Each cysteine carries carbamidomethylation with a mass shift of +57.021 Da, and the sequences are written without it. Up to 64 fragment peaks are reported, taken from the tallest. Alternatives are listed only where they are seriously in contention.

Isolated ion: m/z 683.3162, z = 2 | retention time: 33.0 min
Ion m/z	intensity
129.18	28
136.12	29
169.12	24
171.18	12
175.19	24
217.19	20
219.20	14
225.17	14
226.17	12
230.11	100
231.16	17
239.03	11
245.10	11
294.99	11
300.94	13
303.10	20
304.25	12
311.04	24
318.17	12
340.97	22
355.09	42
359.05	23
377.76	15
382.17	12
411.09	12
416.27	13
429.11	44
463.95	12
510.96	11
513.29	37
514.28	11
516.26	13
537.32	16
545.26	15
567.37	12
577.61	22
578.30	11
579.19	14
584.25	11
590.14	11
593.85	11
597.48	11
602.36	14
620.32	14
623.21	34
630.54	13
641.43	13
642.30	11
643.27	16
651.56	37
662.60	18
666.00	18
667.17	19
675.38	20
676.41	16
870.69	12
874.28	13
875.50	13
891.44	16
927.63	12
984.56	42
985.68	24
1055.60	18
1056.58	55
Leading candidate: YM(ox)AGGQDNPLGAR, probability 0.99
Elemental formula: C56H88N18O20S
Precursor mass error: +2.6 ppm
Intensity explained: 20%
Cleavages seen: 7 of 12
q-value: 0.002
Precursor neutral mass: 1364.618 Da
Order taken from the database: Y1-M2, G5-N8, G11-A12
Assigned peaks:
175.19 → y1
303.10 → y3
311.04 → b2
382.17 → b3
411.09 → a4
416.27 → y4
513.29 → y5
514.28 → y5 13C
927.63 → y9
984.56 → y10
985.68 → y10 13C
1055.60 → y11

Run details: The sample was obtained from Methylorubrum extorquens PA1. Recorded for this sample: strain: PA1; material: bacterial cells. Proteins were cut into peptides with trypsin. Tandem mass spectra were obtained on Orbitrap Fusion by means of HCD fragmentation. Fragment tolerance: 0.5 m/z.